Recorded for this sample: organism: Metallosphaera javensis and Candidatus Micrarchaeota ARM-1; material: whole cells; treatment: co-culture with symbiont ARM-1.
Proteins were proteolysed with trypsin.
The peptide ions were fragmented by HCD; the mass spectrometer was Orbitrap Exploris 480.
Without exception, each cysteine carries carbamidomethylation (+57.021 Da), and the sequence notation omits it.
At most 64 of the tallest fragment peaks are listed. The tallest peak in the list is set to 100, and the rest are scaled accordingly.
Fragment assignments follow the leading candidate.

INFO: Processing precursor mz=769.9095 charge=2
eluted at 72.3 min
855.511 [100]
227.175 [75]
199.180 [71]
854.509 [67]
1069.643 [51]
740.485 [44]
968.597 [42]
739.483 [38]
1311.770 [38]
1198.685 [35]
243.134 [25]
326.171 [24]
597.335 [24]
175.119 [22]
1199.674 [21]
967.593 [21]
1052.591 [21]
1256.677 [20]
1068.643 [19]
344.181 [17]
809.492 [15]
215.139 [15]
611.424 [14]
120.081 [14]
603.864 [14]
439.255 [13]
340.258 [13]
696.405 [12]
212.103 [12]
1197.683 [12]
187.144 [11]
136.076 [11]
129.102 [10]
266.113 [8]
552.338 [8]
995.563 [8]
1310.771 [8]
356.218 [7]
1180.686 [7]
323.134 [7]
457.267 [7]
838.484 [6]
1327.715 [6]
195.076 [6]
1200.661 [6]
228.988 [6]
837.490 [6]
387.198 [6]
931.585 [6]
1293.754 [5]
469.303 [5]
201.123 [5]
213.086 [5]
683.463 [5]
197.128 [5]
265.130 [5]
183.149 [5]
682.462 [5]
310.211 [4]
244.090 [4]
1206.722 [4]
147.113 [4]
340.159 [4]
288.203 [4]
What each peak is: y1 +R = 175.119; y3 +PD = 387.198; y5 +PL = 597.335; y6 +V = 696.405; y7 +I = 809.492; y8 +W = 995.563; y9 +G = 1052.591; y11 +GF = 1256.677; y12 +A = 1327.715; b2 +NP = 212.103; b4 +AG = 340.159; b2-NH3 = 195.076; b3-H2O = 265.130; b3-NH3 = 266.113; b4-NH3 = 323.134; imm F = 120.081
Top hit: NPAGFGWIVPLPDR (prob. 0.99)
Modified residues: none
Precursor error: +0.2 ppm
Explained intensity: 17%
Bond coverage: 10 of 13
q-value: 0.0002
Order not fixed by the main ion series: N1-P2, P10-L11, P12-D13